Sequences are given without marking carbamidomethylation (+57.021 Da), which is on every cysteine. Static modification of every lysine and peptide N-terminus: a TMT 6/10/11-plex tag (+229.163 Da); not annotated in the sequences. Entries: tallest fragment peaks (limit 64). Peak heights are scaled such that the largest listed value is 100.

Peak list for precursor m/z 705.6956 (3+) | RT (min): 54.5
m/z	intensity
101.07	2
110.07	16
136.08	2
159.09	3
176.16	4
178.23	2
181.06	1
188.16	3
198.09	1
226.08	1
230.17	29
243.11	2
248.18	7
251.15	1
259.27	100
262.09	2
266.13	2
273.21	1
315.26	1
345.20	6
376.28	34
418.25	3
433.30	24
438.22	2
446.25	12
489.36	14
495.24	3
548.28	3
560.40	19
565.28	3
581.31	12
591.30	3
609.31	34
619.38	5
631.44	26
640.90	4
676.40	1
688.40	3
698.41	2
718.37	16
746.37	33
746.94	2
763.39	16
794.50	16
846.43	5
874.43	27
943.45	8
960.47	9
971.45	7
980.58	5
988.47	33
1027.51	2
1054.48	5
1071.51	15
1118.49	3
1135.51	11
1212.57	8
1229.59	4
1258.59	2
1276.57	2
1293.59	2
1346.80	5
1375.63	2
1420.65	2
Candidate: DTYHQNM[Oxidation]WYAAIK (very high)
Intensity explained: 63%; Cleavages seen: 12 of 12; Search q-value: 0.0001; Order taken from the database: none
Explained peaks: 101.07: imm Q, 110.07: imm H, 136.08: imm Y, 159.09: imm W, 230.17: cleaved tag, 243.11: internal QN, 262.09: internal NM[Oxidation], 266.13: internal HQ, 345.20: b_1, 376.28: y_1, 418.25: a_2, 446.25: b_2, 489.36: y_2, 560.40: y_3, 581.31: a_3, 591.30: b_3-H2O, 609.31: b_3, 631.44: y_4, 718.37: a_4, 746.37: b_4, 794.50: y_5, 846.43: a_5, 874.43: b_5, 960.47: a_6, 971.45: b_6-NH3, 980.58: y_6, 988.47: b_6, 1071.51: b_7-CH4SO, 1118.49: b_7-NH3, 1135.51: b_7, 1420.65: b_9-CH4SO

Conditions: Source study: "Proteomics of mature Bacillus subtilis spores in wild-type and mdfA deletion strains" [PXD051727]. The sample analysed here came from Bacillus subtilis PY79. The sample: strain: PY79; material: mature spores; extract: high pH reversed-phase peptide fraction; fraction: 5. The digestion used trypsin. The instrument was Orbitrap Fusion.